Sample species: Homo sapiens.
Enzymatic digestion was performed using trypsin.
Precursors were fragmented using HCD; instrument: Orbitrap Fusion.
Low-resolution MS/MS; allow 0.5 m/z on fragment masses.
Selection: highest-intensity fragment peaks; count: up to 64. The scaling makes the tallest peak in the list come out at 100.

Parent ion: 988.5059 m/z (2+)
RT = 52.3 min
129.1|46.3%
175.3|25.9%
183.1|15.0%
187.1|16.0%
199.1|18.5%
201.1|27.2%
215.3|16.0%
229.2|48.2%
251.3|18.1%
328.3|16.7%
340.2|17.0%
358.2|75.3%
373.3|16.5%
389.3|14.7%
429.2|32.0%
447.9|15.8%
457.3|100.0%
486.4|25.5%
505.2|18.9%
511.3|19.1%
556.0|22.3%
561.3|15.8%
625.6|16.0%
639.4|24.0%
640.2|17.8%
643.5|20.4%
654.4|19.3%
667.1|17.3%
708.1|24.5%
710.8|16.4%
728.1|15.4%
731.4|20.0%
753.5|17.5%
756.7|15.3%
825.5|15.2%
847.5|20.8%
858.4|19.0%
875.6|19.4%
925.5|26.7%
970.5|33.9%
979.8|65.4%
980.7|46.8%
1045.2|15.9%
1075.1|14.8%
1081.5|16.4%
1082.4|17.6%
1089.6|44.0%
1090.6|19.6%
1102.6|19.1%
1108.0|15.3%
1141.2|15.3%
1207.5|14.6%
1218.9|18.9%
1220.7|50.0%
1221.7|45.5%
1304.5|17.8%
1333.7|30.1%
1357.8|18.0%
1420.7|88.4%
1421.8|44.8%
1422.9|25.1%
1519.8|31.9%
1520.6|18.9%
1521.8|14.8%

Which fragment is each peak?
y3 (373.3), y6 (731.4), y9 (1089.6), y10 (1220.7), y11 (1333.7), y12 (1420.7), y12^2 (710.8), y13 (1519.8), b2 (229.2), b3 (358.2), b4 (457.3), b3-H2O (340.2), a2 (201.1), a4 (429.2), parent-H2O^2 (979.8), y9 isotope (1090.6), y10 isotope (1221.7), y12 isotope (1421.8), y13 isotope (1520.6)

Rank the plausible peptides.
VEEVVSLMNEDEKTVVR (confidence 0.99)

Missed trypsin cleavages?
The peptide has 1, after K13.

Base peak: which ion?
What appears at m/z 457.3 is b4, namely the first 4 residues (VEEV), charge 1+.